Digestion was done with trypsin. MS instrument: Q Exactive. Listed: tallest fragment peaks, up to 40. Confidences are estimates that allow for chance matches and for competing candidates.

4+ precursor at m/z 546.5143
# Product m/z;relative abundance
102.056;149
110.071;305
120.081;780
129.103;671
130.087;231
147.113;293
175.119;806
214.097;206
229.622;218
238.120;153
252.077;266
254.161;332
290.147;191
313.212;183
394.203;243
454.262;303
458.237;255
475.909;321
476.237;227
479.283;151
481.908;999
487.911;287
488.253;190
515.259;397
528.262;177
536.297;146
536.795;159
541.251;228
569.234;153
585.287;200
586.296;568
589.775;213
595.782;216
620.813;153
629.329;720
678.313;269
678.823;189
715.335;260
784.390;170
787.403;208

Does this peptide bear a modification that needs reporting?
Yes, it bears phosphorylation on S4.

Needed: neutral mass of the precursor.
With 1.00728 as the proton mass, (m/z − 1.00728) × 4 = 2182.028 Da.

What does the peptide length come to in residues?
Its length is 21 residues.

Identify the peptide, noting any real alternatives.
1. RRPS[+79.9663]PIPGGGNADLEAGPGER (0.99)

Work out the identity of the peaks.
102.056 Imm-E; 175.119 y1; 229.622 y4++; 254.161 RP internal; 313.212 b2; 394.203 b6++; 458.237 y4; 479.283 b4-H3PO4; 515.259 y5; 528.262 b10++; 536.297 b11-H3PO4++; 536.795 b11-H3PO4++ isotope; 585.287 b11++; 586.296 y6; 620.813 b12++; 629.329 b13-H3PO4++; 678.313 b13++; 715.335 y7; 787.403 b6

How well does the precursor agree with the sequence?
The calculated m/z equals 546.5143; accordingly, the error equals 0.0 ppm.

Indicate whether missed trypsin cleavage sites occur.
Total missed: 1 (after R1).

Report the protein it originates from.
Sodium/hydrogen exchanger (NCU00453, Q7RXZ1), residues 577 to 597.